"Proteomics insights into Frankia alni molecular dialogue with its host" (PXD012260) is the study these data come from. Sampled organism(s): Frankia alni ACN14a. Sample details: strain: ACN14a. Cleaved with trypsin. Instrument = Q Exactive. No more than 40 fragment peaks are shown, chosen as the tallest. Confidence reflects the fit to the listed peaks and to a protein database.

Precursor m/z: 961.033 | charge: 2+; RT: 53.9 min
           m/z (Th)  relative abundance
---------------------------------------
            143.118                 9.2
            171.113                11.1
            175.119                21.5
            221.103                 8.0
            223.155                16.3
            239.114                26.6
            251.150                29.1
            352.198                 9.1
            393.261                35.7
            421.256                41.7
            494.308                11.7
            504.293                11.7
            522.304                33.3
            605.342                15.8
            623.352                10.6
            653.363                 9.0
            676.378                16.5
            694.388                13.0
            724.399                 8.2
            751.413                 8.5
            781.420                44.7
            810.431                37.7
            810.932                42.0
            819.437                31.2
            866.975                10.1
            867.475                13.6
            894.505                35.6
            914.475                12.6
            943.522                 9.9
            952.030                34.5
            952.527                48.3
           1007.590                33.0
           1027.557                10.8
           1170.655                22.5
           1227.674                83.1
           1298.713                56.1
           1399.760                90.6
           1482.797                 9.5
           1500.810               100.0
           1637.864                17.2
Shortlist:
1) GILHTTAGYLLGATYTLR, probability 99%
PTMs: none | Monoisotopic mass: 1920.0469 Da | Source protein: Acetate--CoA ligase (acs, Q0RDF8) | Species: Frankia alni
Assigned peaks: {"143.118": "a2", "171.113": "b2", "175.119": "y1", "221.103": "int. HT-H2O", "223.155": "int. LH-CO", "239.114": "int. HT", "251.150": "int. LH", "352.198": "int. LHT", "393.261": "a4", "421.256": "b4", "494.308": "a5", "504.293": "y9²⁺", "522.304": "b5", "605.342": "b6-H2O", "623.352": "b6", "653.363": "y5", "676.378": "b7-H2O", "694.388": "b7", "724.399": "y6", "751.413": "b8", "781.420": "y7", "810.431": "y15-H2O²⁺", "810.932": "y15-H2O²⁺ 13C", "819.437": "y15²⁺", "866.975": "y16-H2O²⁺", "867.475": "y16-H2O²⁺ 13C", "894.505": "y8", "914.475": "b9", "952.030": "precursor-H2O²⁺", "952.527": "precursor-NH3²⁺", "1007.590": "y9", "1027.557": "b10", "1170.655": "y10", "1227.674": "y11", "1298.713": "y12", "1399.760": "y13", "1482.797": "y14-H2O", "1500.810": "y14", "1637.864": "y15"}